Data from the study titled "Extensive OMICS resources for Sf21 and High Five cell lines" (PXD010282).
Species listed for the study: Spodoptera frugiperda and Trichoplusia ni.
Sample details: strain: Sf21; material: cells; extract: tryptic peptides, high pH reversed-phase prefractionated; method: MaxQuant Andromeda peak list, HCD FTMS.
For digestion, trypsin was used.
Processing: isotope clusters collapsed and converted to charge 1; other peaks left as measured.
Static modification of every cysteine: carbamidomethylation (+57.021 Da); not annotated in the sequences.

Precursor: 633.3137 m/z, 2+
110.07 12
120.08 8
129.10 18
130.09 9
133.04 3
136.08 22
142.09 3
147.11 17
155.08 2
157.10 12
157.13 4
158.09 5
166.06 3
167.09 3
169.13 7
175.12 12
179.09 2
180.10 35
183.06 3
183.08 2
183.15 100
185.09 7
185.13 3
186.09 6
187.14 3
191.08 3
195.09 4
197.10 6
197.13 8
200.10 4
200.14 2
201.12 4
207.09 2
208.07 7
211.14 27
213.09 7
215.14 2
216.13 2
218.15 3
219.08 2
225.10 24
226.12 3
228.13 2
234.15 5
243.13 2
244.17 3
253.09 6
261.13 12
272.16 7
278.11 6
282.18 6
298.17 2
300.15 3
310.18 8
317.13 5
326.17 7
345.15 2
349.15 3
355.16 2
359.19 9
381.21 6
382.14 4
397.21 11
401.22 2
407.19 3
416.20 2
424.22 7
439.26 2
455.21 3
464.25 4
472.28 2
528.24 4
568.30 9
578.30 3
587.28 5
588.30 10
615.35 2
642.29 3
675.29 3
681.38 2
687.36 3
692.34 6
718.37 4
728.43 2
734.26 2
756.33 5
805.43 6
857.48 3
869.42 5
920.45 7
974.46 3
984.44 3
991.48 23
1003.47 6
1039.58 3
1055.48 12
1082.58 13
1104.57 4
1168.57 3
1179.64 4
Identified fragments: a2 = 183.15, b2 = 211.14, y9-CH4SO = 991.48, y1-H2O = 129.10, y1 = 147.11, y9 = 1055.48, b4 = 397.21, y1-NH3 = 130.09, immonium F = 120.08, y8-CH4SO = 920.45, y6-CH4SO = 692.34, y3 = 381.21, b3 = 282.18, y6 = 756.33, y2 = 234.15, y7 = 869.42, y10-CH4SO = 1104.57, y4 = 528.24, y4-CH4SO = 464.25, y5 = 642.29, y10 = 1168.57, int. IAD = 300.15, y5-CH4SO = 578.30, y8 = 984.44, y2-H2O = 216.13
Proposed peptide: PIADINNM(+15.99)FSK
How sure: very strong, 99%
Elemental formula: C55H88N14O18S; Share of listed intensity explained: 41%; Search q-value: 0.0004